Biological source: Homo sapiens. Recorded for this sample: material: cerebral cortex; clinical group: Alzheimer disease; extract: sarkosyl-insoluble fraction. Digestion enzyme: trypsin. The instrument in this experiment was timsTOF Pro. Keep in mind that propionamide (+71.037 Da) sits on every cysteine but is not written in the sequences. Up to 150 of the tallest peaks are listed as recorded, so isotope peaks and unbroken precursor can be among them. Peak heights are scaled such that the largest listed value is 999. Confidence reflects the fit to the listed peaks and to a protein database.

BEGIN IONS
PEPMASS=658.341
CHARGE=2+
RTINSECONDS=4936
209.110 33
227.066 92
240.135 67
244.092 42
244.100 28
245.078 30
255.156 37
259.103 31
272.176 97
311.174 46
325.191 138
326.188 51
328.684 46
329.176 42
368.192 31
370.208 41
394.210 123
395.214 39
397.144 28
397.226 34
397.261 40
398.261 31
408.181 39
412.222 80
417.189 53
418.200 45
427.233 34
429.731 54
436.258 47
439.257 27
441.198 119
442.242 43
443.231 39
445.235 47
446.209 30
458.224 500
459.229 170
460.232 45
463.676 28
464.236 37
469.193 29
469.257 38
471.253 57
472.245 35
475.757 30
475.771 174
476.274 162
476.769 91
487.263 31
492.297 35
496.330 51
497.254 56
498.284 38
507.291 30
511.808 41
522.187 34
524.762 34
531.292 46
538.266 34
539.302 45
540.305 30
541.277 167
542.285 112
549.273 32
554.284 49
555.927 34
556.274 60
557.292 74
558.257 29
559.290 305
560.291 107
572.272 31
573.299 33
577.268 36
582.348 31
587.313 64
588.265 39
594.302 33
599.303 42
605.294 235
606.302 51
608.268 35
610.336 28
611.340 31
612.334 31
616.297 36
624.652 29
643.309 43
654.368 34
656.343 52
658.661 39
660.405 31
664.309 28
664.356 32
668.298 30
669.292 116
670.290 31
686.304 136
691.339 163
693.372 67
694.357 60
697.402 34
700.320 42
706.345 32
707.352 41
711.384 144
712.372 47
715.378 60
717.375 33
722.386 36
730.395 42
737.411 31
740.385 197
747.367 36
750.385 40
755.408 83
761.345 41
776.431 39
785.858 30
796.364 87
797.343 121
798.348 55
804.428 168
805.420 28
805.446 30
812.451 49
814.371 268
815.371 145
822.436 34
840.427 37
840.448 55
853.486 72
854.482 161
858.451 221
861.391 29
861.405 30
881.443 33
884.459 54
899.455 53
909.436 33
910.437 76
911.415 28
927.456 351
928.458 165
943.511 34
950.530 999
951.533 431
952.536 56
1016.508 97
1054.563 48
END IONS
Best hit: WLPAAATFPVQD, very strong, 99%
PTMs: none | Monoisotopic mass: 1314.6608 Da | Intensity explained: 24% | Backbone bonds with an ion: 7 of 11 | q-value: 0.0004 | From protein: Succinate-semialdehyde dehydrogenase, mitochondrial (ALDH5A1, P51649) | Protein positions: 69-80 | Peptide ends: one end was not made by the enzyme | Order not shown by the fragments: W1-L2, P9-V10, Q11-D12
Ions assigned: 240.135 (int PAA), 244.092 (y2-H2O), 245.078 (y2-NH3), 272.176 (a2), 311.174 (int PAAA), 397.226 (b3), 412.222 (int PAAAT), 441.198 (y4-NH3), 458.224 (y4), 459.229 (y4+i), 460.232 (y4+2i), 539.302 (b5), 540.305 (b5+i), 559.290 (int PAAATF), 560.291 (int PAAATF+i), 588.265 (y5-NH3), 605.294 (y5), 606.302 (y5+i), 610.336 (b6), 693.372 (b7-H2O), 706.345 (y6), 711.384 (b7), 840.448 (b8-H2O), 858.451 (b8), 1016.508 (y10), 1054.563 (b10)